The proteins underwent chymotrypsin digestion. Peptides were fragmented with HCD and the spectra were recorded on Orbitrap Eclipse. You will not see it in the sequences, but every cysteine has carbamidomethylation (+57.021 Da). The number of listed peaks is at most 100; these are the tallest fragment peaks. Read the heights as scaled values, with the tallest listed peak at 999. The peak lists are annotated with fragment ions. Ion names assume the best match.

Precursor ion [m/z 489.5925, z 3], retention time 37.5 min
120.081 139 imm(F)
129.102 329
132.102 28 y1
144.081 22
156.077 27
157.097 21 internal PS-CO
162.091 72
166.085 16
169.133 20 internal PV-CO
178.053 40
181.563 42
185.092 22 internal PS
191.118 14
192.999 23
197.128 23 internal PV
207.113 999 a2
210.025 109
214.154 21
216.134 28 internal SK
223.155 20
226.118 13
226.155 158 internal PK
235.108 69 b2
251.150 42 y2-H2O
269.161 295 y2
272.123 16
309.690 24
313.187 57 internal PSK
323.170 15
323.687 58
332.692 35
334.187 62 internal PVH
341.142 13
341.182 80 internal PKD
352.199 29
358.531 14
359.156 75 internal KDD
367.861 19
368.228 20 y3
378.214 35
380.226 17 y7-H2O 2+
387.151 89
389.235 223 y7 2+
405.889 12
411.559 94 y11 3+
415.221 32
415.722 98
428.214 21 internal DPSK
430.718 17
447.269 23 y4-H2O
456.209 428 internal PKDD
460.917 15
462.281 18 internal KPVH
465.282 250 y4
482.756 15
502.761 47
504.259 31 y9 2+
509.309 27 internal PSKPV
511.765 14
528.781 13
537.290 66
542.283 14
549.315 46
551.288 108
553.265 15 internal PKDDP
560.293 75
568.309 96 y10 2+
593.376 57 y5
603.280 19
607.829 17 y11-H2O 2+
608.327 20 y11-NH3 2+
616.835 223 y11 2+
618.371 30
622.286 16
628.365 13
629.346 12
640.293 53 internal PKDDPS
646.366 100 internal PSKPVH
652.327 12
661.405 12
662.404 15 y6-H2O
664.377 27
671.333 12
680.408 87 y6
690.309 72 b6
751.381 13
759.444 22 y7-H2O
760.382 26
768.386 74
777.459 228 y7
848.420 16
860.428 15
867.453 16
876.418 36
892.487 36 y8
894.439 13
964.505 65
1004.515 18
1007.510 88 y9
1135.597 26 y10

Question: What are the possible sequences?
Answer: SFPKDDPSKPVHL [0.99]